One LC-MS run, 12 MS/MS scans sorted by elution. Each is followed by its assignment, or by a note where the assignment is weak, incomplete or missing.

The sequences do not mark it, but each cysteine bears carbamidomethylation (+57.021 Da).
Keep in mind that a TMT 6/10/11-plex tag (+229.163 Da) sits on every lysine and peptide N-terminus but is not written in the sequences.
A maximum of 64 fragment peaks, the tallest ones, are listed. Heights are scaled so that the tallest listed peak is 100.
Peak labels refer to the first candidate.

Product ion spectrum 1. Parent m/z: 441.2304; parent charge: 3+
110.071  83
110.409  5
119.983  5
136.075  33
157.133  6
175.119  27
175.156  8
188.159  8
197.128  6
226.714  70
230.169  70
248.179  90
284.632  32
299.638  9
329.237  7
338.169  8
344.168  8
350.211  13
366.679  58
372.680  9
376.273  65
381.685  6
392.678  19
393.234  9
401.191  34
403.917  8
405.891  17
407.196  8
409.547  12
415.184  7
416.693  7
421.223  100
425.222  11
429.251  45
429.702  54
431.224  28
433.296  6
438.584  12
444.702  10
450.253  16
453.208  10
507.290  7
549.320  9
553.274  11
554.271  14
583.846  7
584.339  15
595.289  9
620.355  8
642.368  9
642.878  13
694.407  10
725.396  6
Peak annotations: nothing assigned
Candidates, best first: unassigned
Neutral mass: 1320.669 Da

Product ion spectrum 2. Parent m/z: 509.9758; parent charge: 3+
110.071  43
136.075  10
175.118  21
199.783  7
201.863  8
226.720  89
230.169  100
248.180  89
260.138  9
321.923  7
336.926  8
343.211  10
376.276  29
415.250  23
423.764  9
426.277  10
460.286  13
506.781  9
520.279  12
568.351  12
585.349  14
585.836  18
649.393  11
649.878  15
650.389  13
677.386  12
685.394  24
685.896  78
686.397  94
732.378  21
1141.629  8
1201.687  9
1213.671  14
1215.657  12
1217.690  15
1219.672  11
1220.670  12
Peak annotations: nothing assigned
Candidates, best first: unidentified
Neutral mass: 1526.906 Da

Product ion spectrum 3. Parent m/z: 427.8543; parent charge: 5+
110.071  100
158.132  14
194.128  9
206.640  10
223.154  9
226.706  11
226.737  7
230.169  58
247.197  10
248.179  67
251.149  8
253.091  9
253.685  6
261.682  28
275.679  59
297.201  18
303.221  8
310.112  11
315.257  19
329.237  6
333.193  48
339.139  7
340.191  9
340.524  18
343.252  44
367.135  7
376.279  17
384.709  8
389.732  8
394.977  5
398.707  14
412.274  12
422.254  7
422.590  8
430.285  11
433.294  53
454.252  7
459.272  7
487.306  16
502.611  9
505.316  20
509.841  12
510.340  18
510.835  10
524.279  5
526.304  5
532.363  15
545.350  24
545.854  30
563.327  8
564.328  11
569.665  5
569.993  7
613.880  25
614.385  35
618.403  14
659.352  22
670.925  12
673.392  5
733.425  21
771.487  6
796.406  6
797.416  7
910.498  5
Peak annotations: nothing assigned
Candidates, best first: not identified
Neutral mass: 2134.235 Da

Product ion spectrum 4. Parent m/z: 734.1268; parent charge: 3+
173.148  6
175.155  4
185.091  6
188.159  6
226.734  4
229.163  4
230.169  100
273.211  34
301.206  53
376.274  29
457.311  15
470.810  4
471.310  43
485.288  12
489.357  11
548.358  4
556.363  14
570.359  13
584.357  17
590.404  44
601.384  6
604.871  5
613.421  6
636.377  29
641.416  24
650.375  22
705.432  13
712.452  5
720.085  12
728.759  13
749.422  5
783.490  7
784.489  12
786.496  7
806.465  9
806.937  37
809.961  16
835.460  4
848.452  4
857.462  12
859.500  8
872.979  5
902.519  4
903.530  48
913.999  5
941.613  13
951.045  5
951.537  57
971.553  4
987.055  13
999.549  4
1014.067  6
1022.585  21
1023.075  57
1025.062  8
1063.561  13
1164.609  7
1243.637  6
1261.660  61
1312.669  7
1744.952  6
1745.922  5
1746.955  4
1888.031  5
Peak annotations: nothing assigned
Candidates, best first: no peptide assigned
Neutral mass: 2199.359 Da

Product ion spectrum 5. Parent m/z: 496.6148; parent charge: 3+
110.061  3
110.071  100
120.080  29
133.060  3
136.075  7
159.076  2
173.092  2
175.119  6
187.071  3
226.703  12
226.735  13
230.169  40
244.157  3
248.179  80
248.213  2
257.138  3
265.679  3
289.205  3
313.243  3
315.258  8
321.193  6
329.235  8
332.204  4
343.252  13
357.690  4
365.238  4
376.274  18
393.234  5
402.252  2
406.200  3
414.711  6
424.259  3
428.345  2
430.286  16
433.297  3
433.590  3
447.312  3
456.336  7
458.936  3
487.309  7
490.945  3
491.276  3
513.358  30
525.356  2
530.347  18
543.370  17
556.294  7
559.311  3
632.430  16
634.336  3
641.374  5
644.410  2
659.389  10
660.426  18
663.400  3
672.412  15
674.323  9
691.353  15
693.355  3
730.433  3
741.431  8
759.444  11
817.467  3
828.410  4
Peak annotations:
230.17	intact tag
265.68	y3(2+)
315.26	a1
321.19	y4-H2O(2+)
343.25	b1
376.27	y1
433.30	y2
530.35	y3
641.37	y4-H2O
659.39	y4
Candidates, best first:
1) IEEDLEPGK - probable
Backbone bonds with an ion: 5 of 8; Neutral mass: 1486.823 Da

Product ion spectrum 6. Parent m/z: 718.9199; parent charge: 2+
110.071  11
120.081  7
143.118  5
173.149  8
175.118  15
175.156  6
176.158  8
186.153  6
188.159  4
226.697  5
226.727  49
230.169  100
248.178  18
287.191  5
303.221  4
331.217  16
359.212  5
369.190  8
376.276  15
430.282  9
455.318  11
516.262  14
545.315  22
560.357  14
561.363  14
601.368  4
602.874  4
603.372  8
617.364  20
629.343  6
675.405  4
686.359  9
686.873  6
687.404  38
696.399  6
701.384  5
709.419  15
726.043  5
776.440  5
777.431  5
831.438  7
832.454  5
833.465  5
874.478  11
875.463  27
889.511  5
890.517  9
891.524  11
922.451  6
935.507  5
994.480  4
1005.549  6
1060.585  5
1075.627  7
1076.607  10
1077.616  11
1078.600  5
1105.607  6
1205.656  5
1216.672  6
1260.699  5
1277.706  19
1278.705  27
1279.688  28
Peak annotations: nothing assigned
Candidates, best first: unassigned
Neutral mass: 1435.825 Da

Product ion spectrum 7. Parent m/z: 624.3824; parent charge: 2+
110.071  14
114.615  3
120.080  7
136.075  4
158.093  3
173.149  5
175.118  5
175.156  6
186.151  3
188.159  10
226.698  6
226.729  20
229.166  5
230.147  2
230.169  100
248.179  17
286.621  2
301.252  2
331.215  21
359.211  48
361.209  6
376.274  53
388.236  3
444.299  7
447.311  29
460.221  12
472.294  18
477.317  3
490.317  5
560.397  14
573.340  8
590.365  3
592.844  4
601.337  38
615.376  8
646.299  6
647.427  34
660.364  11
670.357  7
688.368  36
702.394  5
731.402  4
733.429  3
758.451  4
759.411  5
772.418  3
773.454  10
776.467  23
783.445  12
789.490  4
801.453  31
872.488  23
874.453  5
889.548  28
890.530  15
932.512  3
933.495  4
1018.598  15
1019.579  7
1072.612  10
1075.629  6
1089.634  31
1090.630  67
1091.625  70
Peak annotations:
230.17	intact tag
331.22	a1
359.21	b1
376.27	y1
444.30	a2
447.31	y2
472.29	b2
560.40	y3
573.34	a3
601.34	b3
615.38	prec-H2O(2+)
647.43	y4
660.36	a4
670.36	b4-H2O
688.37	b4
758.45	y5-H2O
773.45	a5
776.47	y5
783.45	b5-H2O
801.45	b5
872.49	b6
889.55	y6
Candidates, best first:
1) ELESLAK - probable
Backbone bonds with an ion: 6 of 6; Neutral mass: 1246.750 Da

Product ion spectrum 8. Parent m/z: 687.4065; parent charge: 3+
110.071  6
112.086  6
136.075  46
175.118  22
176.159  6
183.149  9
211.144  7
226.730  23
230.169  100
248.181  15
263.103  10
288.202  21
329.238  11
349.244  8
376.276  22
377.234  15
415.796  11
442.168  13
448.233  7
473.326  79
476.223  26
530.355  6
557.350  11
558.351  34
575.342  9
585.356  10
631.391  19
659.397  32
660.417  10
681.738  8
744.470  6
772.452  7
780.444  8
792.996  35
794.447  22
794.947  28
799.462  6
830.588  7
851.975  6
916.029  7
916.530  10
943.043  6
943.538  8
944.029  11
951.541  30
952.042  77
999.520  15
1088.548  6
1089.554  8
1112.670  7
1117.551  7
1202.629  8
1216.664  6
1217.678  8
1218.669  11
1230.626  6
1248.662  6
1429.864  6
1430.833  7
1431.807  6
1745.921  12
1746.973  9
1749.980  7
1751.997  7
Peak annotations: nothing assigned
Candidates, best first: unassigned
Neutral mass: 2059.198 Da

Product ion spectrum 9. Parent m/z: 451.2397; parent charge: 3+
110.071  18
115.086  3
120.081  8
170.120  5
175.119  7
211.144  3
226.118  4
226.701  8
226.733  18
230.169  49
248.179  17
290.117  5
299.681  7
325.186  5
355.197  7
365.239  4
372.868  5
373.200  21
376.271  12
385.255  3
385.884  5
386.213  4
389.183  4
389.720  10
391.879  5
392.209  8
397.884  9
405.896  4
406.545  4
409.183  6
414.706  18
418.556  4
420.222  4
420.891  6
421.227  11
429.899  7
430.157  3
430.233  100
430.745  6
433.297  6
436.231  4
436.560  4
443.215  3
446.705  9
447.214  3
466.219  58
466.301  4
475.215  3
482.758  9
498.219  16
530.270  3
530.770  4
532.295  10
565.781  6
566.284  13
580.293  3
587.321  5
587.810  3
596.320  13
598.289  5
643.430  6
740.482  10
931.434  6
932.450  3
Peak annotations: nothing assigned
Candidates, best first: none found
Neutral mass: 1350.697 Da

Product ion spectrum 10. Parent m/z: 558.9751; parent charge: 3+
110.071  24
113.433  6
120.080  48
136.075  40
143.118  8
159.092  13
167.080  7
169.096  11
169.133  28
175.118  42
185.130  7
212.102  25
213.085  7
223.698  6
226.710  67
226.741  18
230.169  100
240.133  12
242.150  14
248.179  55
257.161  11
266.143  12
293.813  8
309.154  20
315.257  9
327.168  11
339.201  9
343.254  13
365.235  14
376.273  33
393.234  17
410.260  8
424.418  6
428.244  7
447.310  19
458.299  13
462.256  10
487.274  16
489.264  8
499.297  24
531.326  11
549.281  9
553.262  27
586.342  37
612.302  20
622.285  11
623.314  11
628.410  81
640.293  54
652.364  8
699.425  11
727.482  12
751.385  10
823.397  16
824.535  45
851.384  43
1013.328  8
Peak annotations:
136.08	Imm-Y
175.12	y1
230.17	intact tag
242.15	internal-GLA
257.16	y2-NH3
309.15	internal-PNP
365.24	a1
393.23	b1
458.30	y4
553.26	b2
612.30	a3
622.29	b3-H2O
628.41	y6
640.29	b3
727.48	y7
823.40	a5
824.54	y8
851.38	b5
Candidates, best first:
1) YCSPNPVGLAIVR - confident
Backbone bonds with an ion: 8 of 12; Neutral mass: 1673.903 Da

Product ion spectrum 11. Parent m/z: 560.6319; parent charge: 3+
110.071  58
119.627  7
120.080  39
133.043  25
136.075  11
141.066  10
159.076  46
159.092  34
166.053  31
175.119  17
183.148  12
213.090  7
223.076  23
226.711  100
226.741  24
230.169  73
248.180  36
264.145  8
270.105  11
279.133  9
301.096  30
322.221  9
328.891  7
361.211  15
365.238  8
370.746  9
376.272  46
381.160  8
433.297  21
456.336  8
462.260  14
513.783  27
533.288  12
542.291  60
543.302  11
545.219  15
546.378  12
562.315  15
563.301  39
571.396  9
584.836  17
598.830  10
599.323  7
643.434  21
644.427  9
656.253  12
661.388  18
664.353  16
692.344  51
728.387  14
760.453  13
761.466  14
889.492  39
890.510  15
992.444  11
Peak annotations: nothing assigned
Candidates, best first: unidentified
Neutral mass: 1678.874 Da

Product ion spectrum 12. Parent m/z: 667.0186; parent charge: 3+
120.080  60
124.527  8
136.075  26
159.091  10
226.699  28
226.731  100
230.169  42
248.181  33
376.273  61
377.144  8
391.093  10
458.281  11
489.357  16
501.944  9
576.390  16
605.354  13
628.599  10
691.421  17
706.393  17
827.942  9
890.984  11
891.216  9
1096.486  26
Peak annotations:
120.08	Imm-F
230.17	intact tag
376.27	y1
391.09	internal-CDD
458.28	b2
489.36	y2
576.39	y3
605.35	b3
691.42	y4
706.39	b4
1096.49	b7
Candidates, best first:
1) LDFTCDDVLDSLK - confident
Backbone bonds with an ion: 8 of 12; Neutral mass: 1998.034 Da

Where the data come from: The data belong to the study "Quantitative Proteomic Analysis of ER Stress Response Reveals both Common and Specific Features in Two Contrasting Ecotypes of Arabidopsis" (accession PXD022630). Taxonomy: Arabidopsis thaliana. The study compares the proteome response to endoplasmic reticulum stress, induced by tunicamycin, in seedlings of two Arabidopsis ecotypes (Col and Ler) differing in stress sensitivity, with a bzip28 bzip60 double mutant in the Col background as a further control. Untreated and treated seedlings were analysed in three biological replicates using TMT isobaric labelling, so each run holds a mix of conditions. Protease: trypsin. The spectra come from Q Exactive, and fragmentation was by HCD.